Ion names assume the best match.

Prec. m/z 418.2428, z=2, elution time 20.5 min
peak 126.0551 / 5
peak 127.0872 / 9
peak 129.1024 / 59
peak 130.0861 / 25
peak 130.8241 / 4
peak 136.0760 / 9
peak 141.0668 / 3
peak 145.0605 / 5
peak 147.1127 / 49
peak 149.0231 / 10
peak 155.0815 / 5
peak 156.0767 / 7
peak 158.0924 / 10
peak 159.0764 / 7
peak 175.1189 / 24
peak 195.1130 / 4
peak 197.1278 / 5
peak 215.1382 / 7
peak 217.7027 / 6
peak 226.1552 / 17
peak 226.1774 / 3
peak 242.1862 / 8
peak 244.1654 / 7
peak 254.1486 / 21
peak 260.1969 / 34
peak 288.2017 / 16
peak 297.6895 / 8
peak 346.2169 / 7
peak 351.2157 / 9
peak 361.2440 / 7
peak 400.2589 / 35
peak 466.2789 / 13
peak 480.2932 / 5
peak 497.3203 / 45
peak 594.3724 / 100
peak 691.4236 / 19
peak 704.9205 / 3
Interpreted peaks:
147.1127 y1 +K
244.1654 y2 +P
497.3203 y4 +PR
594.3724 y5 +P
297.6895 y5++
155.0815 b2 +GP
129.1024 y1-H2O
130.0861 y1-NH3
226.1552 y2-H2O
480.2932 y4-NH3
127.0872 a2
195.1130 internal PP
351.2157 internal PPR
Peptide matches:
1) GPSPPRPK - 99%
Mods: none | Monoisotopic mass: 834.4712 Da | Share of listed intensity explained: 56% | Cleavages seen: 5 of 7

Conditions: Trypsin shaving of the conidial surface of four Aspergillus species (A. fumigatus, A. fischeri, A. oerlinghausenensis, A. lentulus) in resting and swollen (4 h germinated) conidia. The aim is to find surface proteins unique to A. fumigatus. Three biological replicates per species. Sample conditions: material: conidial surface peptides (trypsin shaving); medium: potato dextrose agar. Peptides were produced with trypsin as the protease. Analysis was carried out on Q Exactive HF.